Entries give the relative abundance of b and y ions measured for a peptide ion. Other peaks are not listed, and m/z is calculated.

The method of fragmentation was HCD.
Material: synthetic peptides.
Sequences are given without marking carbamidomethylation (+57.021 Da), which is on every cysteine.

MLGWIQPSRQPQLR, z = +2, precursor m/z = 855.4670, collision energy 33
175.119 [100] (y1)
245.132 [25] (b2)
302.153 [46] (b3)
488.233 [44] (b4)
513.314 [50] (y4)
555.312 [16] (y9^2+)
601.317 [16] (b5)
641.373 [19] (y5)
729.375 [22] (b6)
981.559 [21] (y8)
1069.561 [16] (b9)
1535.815 [21] (b13)

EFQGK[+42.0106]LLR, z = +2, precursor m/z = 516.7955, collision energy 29
175.119 [22] (y1)
277.118 [6] (b2)
286.200 [1] (y4^2+)
288.203 [26] (y2)
314.711 [1] (y5^2+)
378.740 [8] (y6^2+)
401.287 [41] (y3)
405.177 [2] (b3)
452.274 [5] (y7^2+)
571.393 [11] (y4)
628.414 [100] (y5)
756.473 [45] (y6)
903.541 [3] (y7)

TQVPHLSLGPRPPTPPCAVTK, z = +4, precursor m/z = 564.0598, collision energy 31
147.113 [15] (y1)
230.114 [82] (b2)
248.160 [31] (y2)
282.150 [13] (b5^2+)
329.182 [10] (b3)
338.178 [3] (y6^2+)
338.692 [5] (b6^2+)
347.229 [4] (y3)
382.208 [3] (b7^2+)
386.705 [22] (y7^2+)
418.266 [5] (y4)
426.235 [2] (b4)
494.612 [3] (b14^3+)
526.963 [2] (b15^3+)
563.294 [13] (b5)
578.297 [5] (y5)
610.001 [87] (y17^3+)
636.337 [11] (b18^3+)
642.352 [89] (y18^3+)
660.858 [25] (y12^2+)
669.359 [7] (b19^3+)
675.375 [66] (y19^3+)
689.369 [54] (y13^2+)
718.061 [6] (y20^3+)
741.415 [21] (b14^2+)
745.911 [33] (y14^2+)
763.410 [3] (b7)
772.402 [23] (y7)
789.427 [100] (y15^2+)
789.941 [91] (b15^2+)
845.969 [57] (y16^2+)
914.499 [23] (y17^2+)
933.515 [2] (b9)
954.001 [3] (b18^2+)
963.025 [20] (y18^2+)
1067.555 [5] (y10)

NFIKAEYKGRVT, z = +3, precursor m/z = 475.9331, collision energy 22
120.066 [1] (y1)
262.119 [27] (b2)
280.679 [6] (y5^2+)
362.211 [100] (y6^2+)
375.203 [9] (b3)
426.732 [3] (y7^2+)
432.257 [17] (y4)
462.251 [17] (y8^2+)
497.771 [1] (b8^2+)
526.298 [29] (y9^2+)
560.352 [2] (y5)
574.335 [1] (b5)
582.840 [85] (y10^2+)
656.375 [13] (y11^2+)
703.377 [15] (b6)
866.441 [1] (b7)
923.495 [1] (y8)

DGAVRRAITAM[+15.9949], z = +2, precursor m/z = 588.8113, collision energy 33
166.053 [22] (y1)
173.056 [5] (b2)
237.090 [13] (y2)
244.093 [6] (b3)
328.185 [3] (b6^2+)
338.138 [7] (y3)
363.704 [2] (b7^2+)
420.246 [4] (b8^2+)
470.770 [5] (b9^2+)
506.288 [14] (b10^2+)
531.298 [100] (y10^2+)
655.363 [1] (b6)
678.360 [2] (y6)